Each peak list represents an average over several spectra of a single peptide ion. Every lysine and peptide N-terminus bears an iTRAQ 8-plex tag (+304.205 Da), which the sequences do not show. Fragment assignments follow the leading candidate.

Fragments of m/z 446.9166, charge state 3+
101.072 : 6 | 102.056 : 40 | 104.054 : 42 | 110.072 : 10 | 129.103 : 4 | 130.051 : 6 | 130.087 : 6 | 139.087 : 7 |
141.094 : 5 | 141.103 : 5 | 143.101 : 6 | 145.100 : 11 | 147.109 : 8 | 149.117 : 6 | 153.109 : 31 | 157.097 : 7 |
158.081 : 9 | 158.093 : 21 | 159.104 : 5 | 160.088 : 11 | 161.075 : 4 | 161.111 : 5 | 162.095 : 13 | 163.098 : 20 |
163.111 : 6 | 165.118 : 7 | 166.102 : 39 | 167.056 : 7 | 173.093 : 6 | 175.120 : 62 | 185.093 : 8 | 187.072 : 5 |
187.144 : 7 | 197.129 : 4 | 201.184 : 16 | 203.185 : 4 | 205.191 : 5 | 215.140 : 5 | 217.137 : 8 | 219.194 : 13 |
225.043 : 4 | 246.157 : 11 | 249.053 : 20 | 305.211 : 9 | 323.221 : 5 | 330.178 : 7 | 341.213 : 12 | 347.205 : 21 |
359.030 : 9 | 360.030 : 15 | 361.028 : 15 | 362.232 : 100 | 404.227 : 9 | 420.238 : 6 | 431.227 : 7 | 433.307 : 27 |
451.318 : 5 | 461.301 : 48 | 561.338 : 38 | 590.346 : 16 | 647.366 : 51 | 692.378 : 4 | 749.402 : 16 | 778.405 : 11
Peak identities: immonium E at 102.056, immonium M at 104.054, internal TA-CO at 145.100, y1-NH3 at 158.093, internal TA at 173.093, y1 at 175.120, internal EG at 187.072, internal IT-CO at 187.144, internal IT-H2O at 197.129, internal IT at 215.140, y2 at 246.157, whole tag at 305.211, y3-NH3 at 330.178, y3 at 347.205, b1 at 362.232, y4-NH3 at 431.227, a2 at 433.307, b2 at 461.301, y5 at 561.338, b3 at 590.346, b4 at 647.366, y6 at 692.378, y7 at 749.402, b5 at 778.405
Leading candidate: GVEGMITTAR, firm
Elemental formula: C49[13C]7H99N16[15N]O18S; Calculated mass: 1337.7280 Da; Intensity explained: 60%; Protein match: CTP synthase (pyrG, P0A7E5)

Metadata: Source species: Escherichia coli. The peptide ions were fragmented by HCD.